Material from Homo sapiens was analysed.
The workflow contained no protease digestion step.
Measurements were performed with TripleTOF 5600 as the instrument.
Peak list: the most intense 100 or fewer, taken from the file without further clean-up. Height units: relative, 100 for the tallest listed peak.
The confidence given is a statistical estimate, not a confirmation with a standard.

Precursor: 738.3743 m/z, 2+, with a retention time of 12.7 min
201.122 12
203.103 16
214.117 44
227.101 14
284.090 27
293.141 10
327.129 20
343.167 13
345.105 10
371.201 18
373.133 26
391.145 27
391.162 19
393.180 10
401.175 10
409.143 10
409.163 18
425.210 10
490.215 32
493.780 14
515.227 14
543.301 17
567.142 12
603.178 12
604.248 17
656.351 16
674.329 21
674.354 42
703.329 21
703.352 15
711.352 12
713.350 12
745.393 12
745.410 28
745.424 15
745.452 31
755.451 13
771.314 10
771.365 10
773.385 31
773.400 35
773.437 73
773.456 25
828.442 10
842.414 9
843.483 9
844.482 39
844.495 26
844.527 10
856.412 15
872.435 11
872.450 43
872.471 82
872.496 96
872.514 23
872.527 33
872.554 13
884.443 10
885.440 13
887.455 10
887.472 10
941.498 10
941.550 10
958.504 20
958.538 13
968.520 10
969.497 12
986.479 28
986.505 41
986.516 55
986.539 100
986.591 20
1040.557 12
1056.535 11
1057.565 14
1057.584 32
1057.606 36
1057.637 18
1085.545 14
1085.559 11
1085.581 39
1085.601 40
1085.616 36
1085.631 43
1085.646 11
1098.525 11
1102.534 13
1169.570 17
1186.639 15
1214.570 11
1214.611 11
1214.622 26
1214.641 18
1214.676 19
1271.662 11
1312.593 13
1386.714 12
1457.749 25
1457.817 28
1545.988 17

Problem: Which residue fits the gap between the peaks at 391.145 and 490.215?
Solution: The gap comes to 99.070. The residue that fits is valine (V), residue mass 99.068.

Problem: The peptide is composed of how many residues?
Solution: 14 residues long.

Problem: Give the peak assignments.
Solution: 391.145 y4, 490.215 y5, 604.248 y6, 703.329 y7, 371.201 b3, 674.354 b6, 773.400 b7, 872.496 b8, 986.516 b9, 493.780 b9(2+), 1085.601 b10, 543.301 b10(2+), 1214.641 b11, 1271.662 b12, 1386.714 b13, 373.133 y4-H2O, 885.440 y9-H2O, 986.479 y10-H2O, 656.351 b6-H2O, 968.520 b9-H2O, 969.497 b9-NH3, 745.424 a7, 844.495 a8, 958.538 a9, 1057.606 a10, 1186.639 a11, 343.167 internal NVE

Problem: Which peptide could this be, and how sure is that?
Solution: VDRTTTVVNVEGDA
Est. probability: 0.99
Next best: -

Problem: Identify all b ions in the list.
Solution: b3, b6, b7, b8, b9, b10, b11, b12 and b13.

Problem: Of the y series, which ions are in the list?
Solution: y4, y5, y6 and y7.

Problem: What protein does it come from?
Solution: Neutral amino acid transporter A (SLC1A4, P43007), residues 455 to 468.